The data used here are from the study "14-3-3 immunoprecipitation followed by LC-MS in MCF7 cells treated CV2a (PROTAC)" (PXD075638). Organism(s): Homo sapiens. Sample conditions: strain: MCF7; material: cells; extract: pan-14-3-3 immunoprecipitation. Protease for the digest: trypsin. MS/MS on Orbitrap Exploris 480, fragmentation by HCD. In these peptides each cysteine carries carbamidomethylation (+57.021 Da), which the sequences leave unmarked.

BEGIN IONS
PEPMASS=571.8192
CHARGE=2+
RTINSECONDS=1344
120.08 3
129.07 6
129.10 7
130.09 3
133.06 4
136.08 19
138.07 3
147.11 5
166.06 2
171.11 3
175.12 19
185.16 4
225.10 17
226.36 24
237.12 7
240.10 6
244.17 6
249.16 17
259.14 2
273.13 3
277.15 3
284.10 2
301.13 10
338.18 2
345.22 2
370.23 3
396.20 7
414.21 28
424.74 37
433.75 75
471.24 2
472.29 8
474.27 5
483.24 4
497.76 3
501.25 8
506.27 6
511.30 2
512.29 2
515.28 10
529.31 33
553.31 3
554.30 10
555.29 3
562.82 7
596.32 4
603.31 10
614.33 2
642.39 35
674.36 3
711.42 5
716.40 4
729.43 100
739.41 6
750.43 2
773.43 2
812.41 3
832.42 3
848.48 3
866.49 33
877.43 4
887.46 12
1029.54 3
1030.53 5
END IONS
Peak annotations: Y immonium (136.08) | internal-LG (171.11) | y1 (175.12) | internal-HS (225.10) | a2 (249.16) | internal-YH-CO (273.13) | b2 (277.15) | internal-YH (301.13) | internal-HSL (338.18) | b3-H2O (396.20) | b3 (414.21) | y8-H2O²⁺ (424.74) | y8²⁺ (433.75) | y4 (472.29) | b4-H2O (483.24) | b4 (501.25) | y9-H2O²⁺ (506.27) | y5-H2O (511.30) | y9²⁺ (515.28) | y5 (529.31) | precursor-H2O²⁺ (562.82) | b5-H2O (596.32) | b5 (614.33) | y6 (642.39) | y7-H2O (711.42) | y7 (729.43) | y8-H2O (848.48) | y8 (866.49) | y9 (1029.54)
Assignment: LYHSLGPVTR (0.99)
Modifications: none; Chemical formula: C52H83N15O14; Monoisotopic mass: 1141.6244 Da; Error: -0.5 ppm; Share of listed intensity explained: 75%; Cleavages seen: 7 of 9; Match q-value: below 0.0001; Source protein: Ras-specific guanine nucleotide-releasing factor RalGPS2 (RALGPS2, Q86X27)